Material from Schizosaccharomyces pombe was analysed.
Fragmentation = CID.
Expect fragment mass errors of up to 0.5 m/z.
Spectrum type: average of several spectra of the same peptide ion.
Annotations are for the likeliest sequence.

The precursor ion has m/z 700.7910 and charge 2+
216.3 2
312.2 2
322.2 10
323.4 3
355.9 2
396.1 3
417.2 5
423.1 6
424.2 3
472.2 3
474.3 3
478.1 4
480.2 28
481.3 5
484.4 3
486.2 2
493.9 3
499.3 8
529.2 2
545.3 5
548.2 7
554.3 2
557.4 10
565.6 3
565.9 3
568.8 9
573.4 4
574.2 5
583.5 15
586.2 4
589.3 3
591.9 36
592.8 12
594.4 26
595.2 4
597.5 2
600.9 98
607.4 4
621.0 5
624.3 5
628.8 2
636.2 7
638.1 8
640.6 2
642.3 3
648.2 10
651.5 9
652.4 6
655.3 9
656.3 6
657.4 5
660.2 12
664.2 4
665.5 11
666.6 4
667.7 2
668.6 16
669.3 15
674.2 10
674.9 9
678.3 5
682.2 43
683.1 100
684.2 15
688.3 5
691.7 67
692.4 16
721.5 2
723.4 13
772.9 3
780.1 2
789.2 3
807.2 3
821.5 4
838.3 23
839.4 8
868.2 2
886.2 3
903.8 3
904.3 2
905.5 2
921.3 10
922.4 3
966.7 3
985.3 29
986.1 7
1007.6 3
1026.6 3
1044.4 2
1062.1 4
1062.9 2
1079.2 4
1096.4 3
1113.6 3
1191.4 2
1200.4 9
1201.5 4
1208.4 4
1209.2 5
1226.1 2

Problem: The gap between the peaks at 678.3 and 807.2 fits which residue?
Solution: A difference of 128.9 is observed; it matches glutamate (E), residue mass 129.0.

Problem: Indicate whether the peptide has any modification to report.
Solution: Yes, report oxidation on M5.

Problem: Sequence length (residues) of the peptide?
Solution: Peptide length = 12 residues.

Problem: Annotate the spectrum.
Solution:
ion	m/z
y2 +FR	322.2
y4 +GT	480.2
y5 +N	594.4
y6 +E	723.4
y7 +D	838.3
y8 +M(ox)	985.3
y9++ +Q	557.4
y10 +S	1200.4
y10++	600.9
y11++ +E	665.5
b6	678.3
b7 +E	807.2
b8 +N	921.3
y9-NH3	1096.4
y10-H2O++	591.9
b6-H2O	660.2
b7-H2O	789.2
b8-NH3	904.3
b11-H2O	1208.4
parent-H2O++	691.7
y4 M+1	481.3
y7 M+1	839.4
b8 M+1	922.4
y10 M+1	1201.5

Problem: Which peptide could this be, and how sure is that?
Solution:
* AESQM(ox)DENGTFR | 99%

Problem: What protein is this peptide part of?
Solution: Uncharacterized protein C1604.06c (SPBC1604.06c, O94372), residues 111 to 122.